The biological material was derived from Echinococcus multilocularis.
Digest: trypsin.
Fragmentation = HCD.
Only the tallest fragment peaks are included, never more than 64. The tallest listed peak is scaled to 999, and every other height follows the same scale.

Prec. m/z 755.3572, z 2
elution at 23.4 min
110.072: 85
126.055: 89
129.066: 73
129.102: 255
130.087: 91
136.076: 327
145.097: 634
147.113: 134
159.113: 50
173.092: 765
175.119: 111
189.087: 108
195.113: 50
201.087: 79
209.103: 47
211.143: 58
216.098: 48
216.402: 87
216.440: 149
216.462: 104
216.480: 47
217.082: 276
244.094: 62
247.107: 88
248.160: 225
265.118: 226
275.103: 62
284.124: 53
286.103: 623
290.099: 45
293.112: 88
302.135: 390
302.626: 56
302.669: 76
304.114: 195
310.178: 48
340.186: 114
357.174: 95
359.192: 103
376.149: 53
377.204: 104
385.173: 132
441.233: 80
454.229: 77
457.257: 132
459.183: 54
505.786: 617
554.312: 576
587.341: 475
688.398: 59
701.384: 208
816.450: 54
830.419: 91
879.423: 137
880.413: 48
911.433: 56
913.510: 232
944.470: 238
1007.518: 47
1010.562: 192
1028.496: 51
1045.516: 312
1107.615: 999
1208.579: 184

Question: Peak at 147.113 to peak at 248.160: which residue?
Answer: The distance between the peaks is 101.047, which fits the residue mass of threonine (T), 101.048.

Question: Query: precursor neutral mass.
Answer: 1508.700 Da = 2 × (m/z − 1.00728).

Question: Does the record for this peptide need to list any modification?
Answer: None to report.

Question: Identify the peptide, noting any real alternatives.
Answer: TAEYTNENPLETK - near certain

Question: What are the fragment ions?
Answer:
129.102  y1-H2O
130.087  y1-NH3
136.076  immonium Y
145.097  a2
147.113  y1
173.092  b2
248.160  y2
284.124  b3-H2O
302.135  b3
340.186  PLE internal
359.192  y3-H2O
377.204  y3
441.233  PLET internal
454.229  ENPL internal
459.183  TNEN internal
587.341  y5
701.384  y6
830.419  y7
944.470  y8
1028.496  y9-NH3
1045.516  y9
1208.579  y10
Further peaks fit a co-eluting peptide: SESVPPPQTTTLPR [z=2] - y1 175.119, b2 217.082, b3 304.114, y6 688.398, y8 913.510, y9 1010.562, y10 1107.615